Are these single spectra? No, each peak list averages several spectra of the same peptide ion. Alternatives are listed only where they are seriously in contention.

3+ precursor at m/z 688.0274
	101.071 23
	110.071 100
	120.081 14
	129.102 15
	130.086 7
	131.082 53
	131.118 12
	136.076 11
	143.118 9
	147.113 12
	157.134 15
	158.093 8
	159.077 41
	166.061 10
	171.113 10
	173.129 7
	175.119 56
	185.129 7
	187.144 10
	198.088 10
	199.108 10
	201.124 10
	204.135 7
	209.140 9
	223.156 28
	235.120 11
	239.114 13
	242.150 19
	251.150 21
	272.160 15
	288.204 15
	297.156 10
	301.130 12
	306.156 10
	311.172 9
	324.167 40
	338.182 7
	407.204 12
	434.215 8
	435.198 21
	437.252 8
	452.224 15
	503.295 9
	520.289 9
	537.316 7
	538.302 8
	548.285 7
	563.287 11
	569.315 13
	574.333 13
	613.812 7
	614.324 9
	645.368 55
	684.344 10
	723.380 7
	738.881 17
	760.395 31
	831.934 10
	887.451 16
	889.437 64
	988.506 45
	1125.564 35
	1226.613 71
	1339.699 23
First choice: SAIQSVHITHVEDAANTLR
ID confidence: 99%
Next best: none in contention
Protein match: D-tagatose-1,6-bisphosphate aldolase subunit GatZ (gatZ, P0C8J8); Location: 180-198; Species: Escherichia coli
Identified fragments:
101.071 → immonium Q
110.071 → immonium H
131.082 → a2
157.134 → internal-AI-CO
158.093 → y1-NH3
159.077 → b2
175.119 → y1
185.129 → internal-AI
223.156 → internal-HI-CO
239.114 → internal-TH
242.150 → internal-IQ
251.150 → internal-HI
272.160 → b3
288.204 → y2
306.156 → internal-SVH-H2O
324.167 → internal-SVH
338.182 → internal-THV
437.252 → internal-SVHI
452.224 → internal-QSVH
503.295 → y4
563.287 → y10++
574.333 → y5
613.812 → y11++
614.324 → y11++ iso1
645.368 → y6
723.380 → b7
738.881 → y13++
760.395 → y7
831.934 → y15++
887.451 → y16-NH3++
889.437 → y8
988.506 → y9
1125.564 → y10
1226.613 → y11
1339.699 → y12

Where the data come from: The sample comes from Escherichia coli. MS/MS fragmentation: HCD.